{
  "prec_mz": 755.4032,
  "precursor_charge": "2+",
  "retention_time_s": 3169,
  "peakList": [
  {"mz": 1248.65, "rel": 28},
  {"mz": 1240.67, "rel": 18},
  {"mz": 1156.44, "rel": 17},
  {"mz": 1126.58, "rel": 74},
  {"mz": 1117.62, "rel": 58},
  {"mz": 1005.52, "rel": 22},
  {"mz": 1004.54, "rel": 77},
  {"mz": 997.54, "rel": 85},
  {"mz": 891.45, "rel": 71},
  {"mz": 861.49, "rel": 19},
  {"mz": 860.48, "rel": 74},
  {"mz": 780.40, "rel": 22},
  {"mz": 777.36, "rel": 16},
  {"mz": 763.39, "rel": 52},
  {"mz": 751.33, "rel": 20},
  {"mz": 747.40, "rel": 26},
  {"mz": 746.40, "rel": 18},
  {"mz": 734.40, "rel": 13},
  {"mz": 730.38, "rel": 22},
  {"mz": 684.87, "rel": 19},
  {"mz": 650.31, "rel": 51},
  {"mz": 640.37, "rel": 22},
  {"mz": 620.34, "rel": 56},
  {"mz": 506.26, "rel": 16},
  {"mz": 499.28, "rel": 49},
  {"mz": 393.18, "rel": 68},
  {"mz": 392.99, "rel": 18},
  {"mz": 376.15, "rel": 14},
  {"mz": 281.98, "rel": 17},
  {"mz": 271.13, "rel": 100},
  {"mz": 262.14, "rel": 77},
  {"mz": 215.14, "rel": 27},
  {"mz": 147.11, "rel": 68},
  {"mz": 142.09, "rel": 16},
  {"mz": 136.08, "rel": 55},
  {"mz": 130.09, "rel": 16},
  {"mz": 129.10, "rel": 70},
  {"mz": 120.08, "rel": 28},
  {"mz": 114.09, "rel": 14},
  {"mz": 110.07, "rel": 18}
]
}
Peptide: [Acetyl]-VEIEHLQLLMDK
Certainty: 0.99
Other possibilities: none found
Chemical formula: C67H112N16O21S; Calculated monoisotopic mass: 1508.7909 Da; Error: +0.6 ppm; Bond coverage: 11 of 11; Protein: Kinesin-like protein KIF6 (KIF6, Q6ZMV9); Residues: 662-673; Species: Homo sapiens; Order not fixed by the main ion series: none
Annotated peaks: imm. H at 110.07; a(1)+ at 114.09; y(1)-H2O+ at 129.10; y(1)-NH3+ at 130.09; b(1)+ at 142.09; y(1)+ at 147.11; y(2)+ at 262.14; b(2)+ at 271.13; y(3)-NH3+ at 376.15; y(3)+ at 393.18; y(8)++ at 499.28; y(4)+ at 506.26; y(10)++ at 620.34; b(5)+ at 650.31; y(11)++ at 684.87; y(6)-NH3+ at 730.38; p-H2O++ at 746.40; y(6)+ at 747.40; b(6)+ at 763.39; y(7)+ at 860.48; b(7)+ at 891.45; y(8)+ at 997.54; b(8)+ at 1004.54; b(9)+ at 1117.62; y(9)+ at 1126.58; b(10)+ at 1248.65

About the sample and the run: The sample under study is from Homo sapiens. Digestion protease: trypsin. Fragmented by HCD.